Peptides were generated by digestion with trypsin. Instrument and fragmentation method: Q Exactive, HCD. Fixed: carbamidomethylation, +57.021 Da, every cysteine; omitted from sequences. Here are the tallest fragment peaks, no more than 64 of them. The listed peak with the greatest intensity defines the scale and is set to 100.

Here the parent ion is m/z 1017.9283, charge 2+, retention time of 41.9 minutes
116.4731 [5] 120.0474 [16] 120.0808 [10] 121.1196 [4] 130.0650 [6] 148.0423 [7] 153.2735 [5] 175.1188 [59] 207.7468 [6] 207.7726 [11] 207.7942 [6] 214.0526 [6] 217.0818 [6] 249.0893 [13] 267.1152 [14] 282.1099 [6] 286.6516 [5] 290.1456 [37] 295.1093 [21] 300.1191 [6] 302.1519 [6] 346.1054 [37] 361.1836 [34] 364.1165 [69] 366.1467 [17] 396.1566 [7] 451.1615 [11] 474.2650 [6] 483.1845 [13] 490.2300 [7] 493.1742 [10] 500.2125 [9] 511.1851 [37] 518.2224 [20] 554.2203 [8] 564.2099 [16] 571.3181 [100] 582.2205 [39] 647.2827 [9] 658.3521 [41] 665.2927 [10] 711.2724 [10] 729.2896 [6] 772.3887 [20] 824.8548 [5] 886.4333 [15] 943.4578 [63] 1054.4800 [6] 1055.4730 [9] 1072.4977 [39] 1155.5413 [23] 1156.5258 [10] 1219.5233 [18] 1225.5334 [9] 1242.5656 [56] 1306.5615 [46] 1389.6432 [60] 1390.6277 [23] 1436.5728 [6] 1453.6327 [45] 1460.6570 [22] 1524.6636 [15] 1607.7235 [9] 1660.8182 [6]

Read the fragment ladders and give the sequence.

The 2+ precursor ion, m/z 1017.9283, has neutral mass 2033.842 Da.

y ladder as read from the C-terminus, with water plus a proton (19.018) as the base:
y1 175.1188: +156.1010 = R
y2 290.1456: +115.0268 = D
y3 361.1836: +71.0380 = A
y4 474.2650: +113.0814 = L/I
y5 571.3181: +97.0531 = P
y6 658.3521: +87.0340 = S
y7 772.3887: +114.0366 = N
y8 886.4333: +114.0446 = N
y9 943.4578: +57.0245 = G
y10 1072.4977: +129.0399 = E
y11 1219.5233: +147.0256 = M(+15.99)
y12 1306.5615: +87.0382 = S
y13 1453.6327: +147.0712 = F
y14 1524.6636: +71.0309 = A
From: last y ion; to: whole peptide (MH+); difference: 510.19 = a gap that this step does not resolve

b series | from N-terminus | start H+ (1.007):
b2 217.0818: +216.0745 = possibly D + T, or E + S (order not shown)
b3 364.1165: +147.0347 = M(+15.99)
b4 511.1851: +147.0686 = F
b5 582.2205: +71.0354 = A
b6 729.2896: +147.0691 = F

Partial sequence: [gap 216.0745]M[Oxidation]FAFSM[Oxidation]EGNNSPLADR. I and L are not distinguished.

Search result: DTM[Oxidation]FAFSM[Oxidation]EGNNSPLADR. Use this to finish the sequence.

216.0745: DT, 216.075 by calculation
Its calculated mass is 2033.846 Da, and the precursor gives 2033.842.

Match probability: 0.99
Matched peaks:
* 120.0808 = immonium F
* 175.1188 = y1
* 217.0818 = b2
* 249.0893 = TM[Oxidation] internal
* 267.1152 = M[Oxidation]F-CO internal
* 290.1456 = y2
* 295.1093 = M[Oxidation]F internal
* 300.1191 = b3-CH4SO
* 346.1054 = b3-H2O
* 361.1836 = y3
* 364.1165 = b3
* 366.1467 = M[Oxidation]FA internal
* 396.1566 = TM[Oxidation]F internal
* 474.2650 = y4
* 493.1742 = b4-H2O
* 511.1851 = b4
* 518.2224 = b5-CH4SO
* 564.2099 = b5-H2O
* 571.3181 = y5
* 582.2205 = b5
* 658.3521 = y6
* 665.2927 = b6-CH4SO
* 711.2724 = b6-H2O
* 729.2896 = b6
* 772.3887 = y7
* 886.4333 = y8
* 943.4578 = y9
* 1054.4800 = y10-H2O
* 1055.4730 = y10-NH3
* 1072.4977 = y10
* 1155.5413 = y11-CH4SO
* 1219.5233 = y11
* 1242.5656 = y12-CH4SO
* 1306.5615 = y12
* 1389.6432 = y13-CH4SO
* 1453.6327 = y13
* 1524.6636 = y14